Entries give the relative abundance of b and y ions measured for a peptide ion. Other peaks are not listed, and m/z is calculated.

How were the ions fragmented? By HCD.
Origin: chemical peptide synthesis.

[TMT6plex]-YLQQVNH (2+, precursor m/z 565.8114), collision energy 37
156.077=1.00 [y1]
270.120=0.37 [y2]
369.188=0.04 [y3]
393.234=0.37 [b1]
506.318=0.48 [b2]
634.376=0.76 [b3]
762.435=0.88 [b4]
861.503=0.27 [b5]
975.546=0.21 [b6]

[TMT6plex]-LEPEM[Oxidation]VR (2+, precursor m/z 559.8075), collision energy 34
175.119=0.81 [y1]
274.187=0.12 [y2]
343.254=0.30 [b1]
421.223=0.11 [y3]
472.297=1.00 [b2]
569.350=0.02 [b3]
647.318=0.32 [y5]
698.392=0.68 [b4]
776.361=0.13 [y6]
845.428=0.25 [b5]
944.496=0.10 [b6]

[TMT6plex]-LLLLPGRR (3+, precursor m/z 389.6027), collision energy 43
175.119=0.46 [y1]
243.151=0.09 [y4^2]
343.254=1.00 [b1]
388.242=0.02 [y3]
456.338=0.64 [b2]
485.294=0.09 [y4]
569.422=0.08 [b3]
598.378=0.01 [y5]

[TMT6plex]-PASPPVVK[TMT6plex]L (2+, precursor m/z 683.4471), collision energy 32
132.102=0.02 [y1]
327.223=0.02 [b1]
392.778=0.03 [y5^2]
398.260=0.43 [b2]
441.305=0.15 [y6^2]
485.292=1.00 [b3]
489.360=0.19 [y2]
520.339=0.04 [y8^2]
588.428=0.13 [y3]
617.900=0.44 [b8^2]
687.497=0.02 [y4]
778.466=0.09 [b6]
784.549=0.17 [y5]
877.534=0.09 [b7]
881.602=0.88 [y6]
968.634=0.23 [y7]
1039.671=0.07 [y8]

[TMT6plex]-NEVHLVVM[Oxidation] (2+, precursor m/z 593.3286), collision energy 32
166.053=0.16 [y1]
265.122=0.20 [y2]
344.213=0.01 [b1]
355.195=1.00 [b4^2]
364.190=0.02 [y3]
411.737=0.66 [b5^2]
461.271=0.28 [b6^2]
473.256=0.11 [b2]
510.806=0.06 [b7^2]
572.324=0.34 [b3]
614.333=0.01 [y5]
709.383=0.36 [b4]
822.467=0.18 [b5]
921.536=0.11 [b6]

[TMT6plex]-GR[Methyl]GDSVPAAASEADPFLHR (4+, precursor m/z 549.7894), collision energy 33
156.593=0.01 [y2^2]
175.119=0.13 [y1]
213.135=0.01 [y3^2]
286.669=0.01 [y4^2]
312.178=0.12 [y2]
315.182=0.11 [b4^2]
335.195=0.59 [y5^2]
358.698=0.03 [b5^2]
392.709=0.06 [y6^2]
408.232=0.19 [b6^2]
425.262=0.17 [y3]
428.227=0.04 [y7^2]
456.759=0.05 [b7^2]
492.277=0.64 [b8^2]
527.796=1.00 [b9^2]
536.265=0.04 [y9^2]
563.314=0.70 [b10^2]
572.330=0.17 [y4]
606.830=0.28 [b11^2]
629.357=0.03 [b4]
669.383=0.74 [y5]
671.352=0.20 [b12^2]
706.870=0.03 [b13^2]
716.389=0.01 [b5]
764.384=0.13 [b14^2]
784.410=0.12 [y6]
815.457=0.05 [b6]
855.447=0.10 [y7]
984.490=0.03 [y8]
1071.522=0.03 [y9]

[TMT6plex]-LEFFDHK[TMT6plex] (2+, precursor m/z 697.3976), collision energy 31
343.254=0.14 [b1]
376.276=0.20 [y1]
472.297=0.21 [b2]
513.335=1.00 [y2]
526.274=0.03 [y6^2]
619.365=0.15 [b3]
628.362=0.08 [y3]
766.434=0.08 [b4]
775.430=0.08 [y4]
881.461=0.91 [b5]
922.498=0.15 [y5]
1018.520=0.11 [b6]
1051.541=0.13 [y6]

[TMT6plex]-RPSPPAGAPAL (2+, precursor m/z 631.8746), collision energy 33
132.102=0.02 [y1]
203.139=0.06 [y2]
300.192=1.00 [y3]
371.229=0.05 [y4]
382.734=0.05 [b5^2]
386.271=0.14 [b1]
418.253=0.06 [b6^2]
446.764=0.14 [b7^2]
482.282=0.68 [b8^2]
530.809=0.33 [b9^2]
566.327=0.70 [b10^2]
570.356=0.06 [b3]
596.340=0.02 [y7]
693.393=0.10 [y8]
835.499=0.05 [b6]
877.478=0.03 [y10]
892.520=0.09 [b7]
963.557=0.66 [b8]
1131.647=0.01 [b10]